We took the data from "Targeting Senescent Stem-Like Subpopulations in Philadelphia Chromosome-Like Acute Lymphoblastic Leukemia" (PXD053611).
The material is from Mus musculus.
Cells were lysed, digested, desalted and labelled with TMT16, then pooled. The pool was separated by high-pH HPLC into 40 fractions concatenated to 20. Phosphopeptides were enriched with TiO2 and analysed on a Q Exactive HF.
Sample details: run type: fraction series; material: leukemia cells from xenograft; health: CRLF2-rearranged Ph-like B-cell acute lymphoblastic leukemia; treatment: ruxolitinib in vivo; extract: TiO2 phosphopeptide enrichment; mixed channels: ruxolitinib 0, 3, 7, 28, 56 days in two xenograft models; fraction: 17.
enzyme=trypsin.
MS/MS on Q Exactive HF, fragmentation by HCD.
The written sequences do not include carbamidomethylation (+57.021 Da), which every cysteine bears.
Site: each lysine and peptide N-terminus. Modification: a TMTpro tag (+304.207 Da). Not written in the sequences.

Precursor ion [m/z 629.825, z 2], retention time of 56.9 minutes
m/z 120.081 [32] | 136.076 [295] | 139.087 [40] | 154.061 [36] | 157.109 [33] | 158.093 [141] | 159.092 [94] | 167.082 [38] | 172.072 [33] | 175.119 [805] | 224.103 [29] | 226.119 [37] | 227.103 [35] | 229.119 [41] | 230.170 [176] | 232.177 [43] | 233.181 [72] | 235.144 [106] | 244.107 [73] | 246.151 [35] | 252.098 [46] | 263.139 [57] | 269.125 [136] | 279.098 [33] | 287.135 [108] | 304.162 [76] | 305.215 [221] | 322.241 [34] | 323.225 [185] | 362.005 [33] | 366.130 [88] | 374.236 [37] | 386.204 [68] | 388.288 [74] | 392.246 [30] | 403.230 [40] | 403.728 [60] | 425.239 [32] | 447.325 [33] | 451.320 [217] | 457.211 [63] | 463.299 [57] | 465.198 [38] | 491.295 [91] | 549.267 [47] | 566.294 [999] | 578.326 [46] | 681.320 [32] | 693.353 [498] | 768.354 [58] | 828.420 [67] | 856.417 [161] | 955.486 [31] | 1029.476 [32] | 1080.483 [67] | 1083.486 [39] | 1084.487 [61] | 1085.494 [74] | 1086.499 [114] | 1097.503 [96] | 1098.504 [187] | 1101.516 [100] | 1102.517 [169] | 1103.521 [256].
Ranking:
#1 WSDYVER (prob. 99%)
PTMs: only the fixed ones | Chemical formula: C51[13C]7H84N12[15N]2O17 | Monoisotopic mass: 1257.6314 Da | Cleavages seen: 6 of 6 | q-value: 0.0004 | Protein's organism: Mus musculus | Precursor neutral mass: 1257.635 Da | Order not shown by the fragments: none
Assigned peaks:
y4: 566.294
y1: 175.119
b3: 693.353
immonium Y: 136.076
intact tag: 305.215
b4: 856.417
y1-NH3: 158.093
y2-NH3: 287.135
internal YV-CO: 235.144
immonium W: 159.092
b1: 491.295
internal SDY: 366.130
y2: 304.162
y3-NH3: 386.204
a4: 828.420
y6: 768.354
internal YV: 263.139
a1: 463.299
y4-NH3: 549.267
b2: 578.326
internal VE: 229.119
y3: 403.230
internal SDYV: 465.198
internal DY: 279.098
y1-H2O: 157.109
y5: 681.320
b5: 955.486